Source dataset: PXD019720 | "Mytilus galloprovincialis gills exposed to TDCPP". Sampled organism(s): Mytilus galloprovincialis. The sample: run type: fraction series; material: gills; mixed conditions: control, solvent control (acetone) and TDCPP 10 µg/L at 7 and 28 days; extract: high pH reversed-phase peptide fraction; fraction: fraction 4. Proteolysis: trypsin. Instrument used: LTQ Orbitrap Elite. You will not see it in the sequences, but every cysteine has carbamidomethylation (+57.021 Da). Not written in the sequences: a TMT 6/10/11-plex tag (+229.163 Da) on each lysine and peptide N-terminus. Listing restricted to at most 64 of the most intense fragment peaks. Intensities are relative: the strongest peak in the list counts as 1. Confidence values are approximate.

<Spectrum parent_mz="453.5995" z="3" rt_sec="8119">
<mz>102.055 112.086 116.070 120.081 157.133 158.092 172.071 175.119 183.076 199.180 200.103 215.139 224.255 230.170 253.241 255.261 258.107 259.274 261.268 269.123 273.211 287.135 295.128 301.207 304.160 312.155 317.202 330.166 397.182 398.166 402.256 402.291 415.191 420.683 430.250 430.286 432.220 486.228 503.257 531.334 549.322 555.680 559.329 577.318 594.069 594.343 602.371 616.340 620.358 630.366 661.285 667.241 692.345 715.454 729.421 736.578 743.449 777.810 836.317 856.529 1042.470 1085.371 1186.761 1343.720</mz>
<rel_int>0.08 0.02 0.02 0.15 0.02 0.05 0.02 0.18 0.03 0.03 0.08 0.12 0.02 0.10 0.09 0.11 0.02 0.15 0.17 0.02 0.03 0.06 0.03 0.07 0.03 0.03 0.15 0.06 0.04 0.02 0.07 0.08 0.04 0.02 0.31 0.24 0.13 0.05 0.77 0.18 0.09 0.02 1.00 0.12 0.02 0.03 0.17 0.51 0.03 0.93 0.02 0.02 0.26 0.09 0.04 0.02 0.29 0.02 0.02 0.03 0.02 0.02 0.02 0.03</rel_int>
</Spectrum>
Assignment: SLEALIAQER
Probability correct: 99%
Molecular formula: C56[13C]4H104N15[15N]O19; Monoisotopic mass: 1357.7768 Da; Bonds covered: 9 of 9; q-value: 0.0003; Protein's organism: Mytilus galloprovincialis; Observed mass: 1357.777 Da; Stretches of unproven order: none
Ions assigned: 559.33 (b3), 630.37 (b4), 503.26 (y4), 616.34 (y5), 743.45 (b5), 430.29 (b2), 531.33 (a3), 175.12 (y1), 602.37 (a4), 317.20 (b1), 432.22 (y3), 230.17 (tag ion), 715.45 (a5), 402.29 (a2), 200.10 (internal AQ), 102.06 (imm(E)), 287.14 (y2-NH3), 486.23 (y4-NH3), 158.09 (y1-NH3), 415.19 (y3-NH3), 729.42 (y6), 304.16 (y2), 856.53 (b6), 112.09 (imm(R-NH3)), 258.11 (internal QE)